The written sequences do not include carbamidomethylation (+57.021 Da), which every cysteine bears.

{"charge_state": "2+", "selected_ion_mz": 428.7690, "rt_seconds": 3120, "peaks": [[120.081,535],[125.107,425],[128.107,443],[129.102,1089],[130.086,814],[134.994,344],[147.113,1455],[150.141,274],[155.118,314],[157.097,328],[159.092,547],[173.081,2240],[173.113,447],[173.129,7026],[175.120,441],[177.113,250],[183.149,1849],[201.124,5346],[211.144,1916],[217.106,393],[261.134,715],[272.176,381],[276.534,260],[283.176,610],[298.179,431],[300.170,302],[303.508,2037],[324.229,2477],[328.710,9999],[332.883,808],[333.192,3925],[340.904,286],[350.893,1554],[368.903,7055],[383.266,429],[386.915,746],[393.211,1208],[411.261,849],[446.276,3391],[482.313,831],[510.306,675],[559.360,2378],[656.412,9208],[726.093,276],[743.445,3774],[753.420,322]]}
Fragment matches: y1-H2O (129.10), y1-NH3 (130.09), y1 (147.11), immonium W (159.09), a2 (173.13), PL-CO internal (183.15), b2 (201.12), PL internal (211.14), LW-CO internal (272.18), b3 (298.18), LW internal (300.17), PLL internal (324.23), y5++ (328.71), y2 (333.19), a4 (383.27), b4 (411.26), y3 (446.28), PLLW internal (510.31), y4 (559.36), y5 (656.41), y6 (743.45)
Best candidate: ISPLLWK
Conf.: very strong, 99%
Formula: C43H69N9O9; Calculated mass: 855.5218 Da; Precursor mass error: +1.9 ppm; Bond coverage: 6 of 6; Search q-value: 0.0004; Observed mass: 855.523 Da

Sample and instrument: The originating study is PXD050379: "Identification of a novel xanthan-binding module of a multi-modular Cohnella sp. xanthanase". The sample analysed here came from Cohnella sp. A xanthan-degrading Cohnella sp. isolate from spoiled food thickener was grown on LB, glucose mineral medium or xanthan mineral medium. Culture supernatant secretomes (three biological replicates per medium) were compared by label-free proteomics to find xanthan-induced enzymes, leading to the xanthanase CspXan9 and its novel CBM66 xanthan-binding module. Recorded for this sample: strain: 56 VKM B-36720; genome: JAZDQE000000000; material: culture supernatant (secretome); extract: in-gel tryptic digest. Digestion protease: trypsin. Note that the data were acquired on Q Exactive HF with HCD fragmentation.